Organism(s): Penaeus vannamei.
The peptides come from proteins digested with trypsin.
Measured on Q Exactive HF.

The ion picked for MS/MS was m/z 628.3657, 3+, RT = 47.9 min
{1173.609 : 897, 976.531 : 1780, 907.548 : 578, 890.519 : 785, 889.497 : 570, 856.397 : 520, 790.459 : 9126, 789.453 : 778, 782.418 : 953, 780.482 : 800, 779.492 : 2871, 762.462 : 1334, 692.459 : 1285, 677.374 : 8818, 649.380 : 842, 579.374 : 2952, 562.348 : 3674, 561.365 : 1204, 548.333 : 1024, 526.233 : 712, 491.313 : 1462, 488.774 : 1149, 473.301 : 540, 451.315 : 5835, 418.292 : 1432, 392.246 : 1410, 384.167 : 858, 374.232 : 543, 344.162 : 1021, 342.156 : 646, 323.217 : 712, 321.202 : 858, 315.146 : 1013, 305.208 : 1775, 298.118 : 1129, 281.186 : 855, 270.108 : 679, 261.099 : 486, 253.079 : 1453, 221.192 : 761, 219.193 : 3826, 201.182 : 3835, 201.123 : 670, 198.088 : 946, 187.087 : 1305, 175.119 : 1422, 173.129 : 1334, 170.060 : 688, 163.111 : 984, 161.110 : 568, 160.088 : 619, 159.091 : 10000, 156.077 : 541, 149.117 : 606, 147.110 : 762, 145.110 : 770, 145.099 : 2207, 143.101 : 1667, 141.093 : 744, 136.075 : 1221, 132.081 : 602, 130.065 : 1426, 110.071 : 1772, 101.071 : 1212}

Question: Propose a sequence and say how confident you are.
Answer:
  [iTRAQ8plex]-SVGEIWQSIQK[iTRAQ8plex]: 0.99

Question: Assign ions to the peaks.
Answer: 101.071: Q immonium | 159.091: W immonium | 173.129: int. SI-CO | 201.123: int. SI | 315.146: int. WQ | 392.246: b1 | 451.315: y1 | 473.301: b2-H2O | 491.313: b2 | 548.333: b3 | 561.365: y2-H2O | 562.348: y2-NH3 | 579.374: y2 | 649.380: a4 | 677.374: b4 | 692.459: y3 | 762.462: y4-NH3 | 779.492: y4 | 790.459: b5 | 890.519: y5-NH3 | 907.548: y5 | 976.531: b6 | 1173.609: b8-H2O

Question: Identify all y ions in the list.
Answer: y1, y2, y3, y4 and y5.

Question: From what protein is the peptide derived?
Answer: Protein MEMO1 (C7M84_005908, A0A3R7M9A9), residues 201 to 211.

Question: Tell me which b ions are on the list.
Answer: b1, b2, b3, b4, b5 and b6.